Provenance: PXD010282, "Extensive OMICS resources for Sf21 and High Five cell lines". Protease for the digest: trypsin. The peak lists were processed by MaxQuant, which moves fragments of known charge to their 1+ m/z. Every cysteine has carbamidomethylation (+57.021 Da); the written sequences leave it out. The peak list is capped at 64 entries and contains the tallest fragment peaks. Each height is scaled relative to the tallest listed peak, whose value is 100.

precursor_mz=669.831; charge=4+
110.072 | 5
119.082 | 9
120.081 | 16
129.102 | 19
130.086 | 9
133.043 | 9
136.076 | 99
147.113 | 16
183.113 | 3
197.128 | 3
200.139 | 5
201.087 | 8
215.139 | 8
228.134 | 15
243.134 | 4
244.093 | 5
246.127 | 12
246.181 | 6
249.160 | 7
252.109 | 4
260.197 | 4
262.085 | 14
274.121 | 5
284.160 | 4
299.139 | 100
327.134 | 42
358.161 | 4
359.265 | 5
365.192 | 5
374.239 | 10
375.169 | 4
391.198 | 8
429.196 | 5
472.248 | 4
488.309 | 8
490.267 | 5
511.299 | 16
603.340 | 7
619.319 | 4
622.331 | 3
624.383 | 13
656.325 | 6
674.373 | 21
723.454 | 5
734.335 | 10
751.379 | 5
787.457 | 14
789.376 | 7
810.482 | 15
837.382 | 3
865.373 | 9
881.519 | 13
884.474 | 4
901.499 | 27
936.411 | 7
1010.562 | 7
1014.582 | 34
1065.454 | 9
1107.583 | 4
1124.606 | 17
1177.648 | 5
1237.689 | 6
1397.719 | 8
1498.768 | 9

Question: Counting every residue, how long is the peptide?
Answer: 23 residues in total.

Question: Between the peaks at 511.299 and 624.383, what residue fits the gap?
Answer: Here the gap is 113.084, a match for leucine or isoleucine (L/I) with its residue mass of 113.084.

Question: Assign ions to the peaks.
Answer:
m/z 147.11: y1
m/z 260.20: y2
m/z 374.24: y3
m/z 511.30: y4
m/z 624.38: y5
m/z 723.45: y6
m/z 810.48: y7
m/z 881.52: y8
m/z 1010.56: y9
m/z 1124.61: y10
m/z 1237.69: y11
m/z 1397.72: y12
m/z 1498.77: y13
m/z 391.20: b3
m/z 490.27: b4
m/z 734.34: b6
m/z 865.37: b7
m/z 936.41: b8
m/z 1065.45: b9
m/z 129.10: y1-H2O
m/z 130.09: y1-NH3
m/z 1107.58: y10-NH3
m/z 837.38: a7
m/z 365.19: internal-LHN
m/z 375.17: internal-LTC
m/z 110.07: imm(H)
m/z 120.08: imm(F)
m/z 133.04: imm(C(cam))

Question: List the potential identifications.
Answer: FDKVEDMAELTCLNEASVLHNIK
Probability correct: 99%

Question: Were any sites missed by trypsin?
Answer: The peptide has 1, after K3.

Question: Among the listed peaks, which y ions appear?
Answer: y1, y2, y3, y4, y5, y6, y7, y8, y9, y10, y11, y12 and y13.